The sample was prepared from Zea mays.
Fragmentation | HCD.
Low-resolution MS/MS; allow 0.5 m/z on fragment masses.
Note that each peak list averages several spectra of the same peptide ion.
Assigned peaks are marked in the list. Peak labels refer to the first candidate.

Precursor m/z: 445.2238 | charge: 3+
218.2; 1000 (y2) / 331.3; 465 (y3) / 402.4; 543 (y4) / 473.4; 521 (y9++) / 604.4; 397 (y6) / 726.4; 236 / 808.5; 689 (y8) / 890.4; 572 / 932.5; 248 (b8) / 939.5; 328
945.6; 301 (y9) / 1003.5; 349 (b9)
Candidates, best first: {"LM[Oxidation]QHGFSDAIAK": "high, 99%"}
Mods: oxidation on M2
Calculated mass: 1332.6496 Da
Protein: Triose phosphate/phosphate translocator, chloroplastic (TPT, P49133)
Protein positions: 305-316
Protein's organism: Zea mays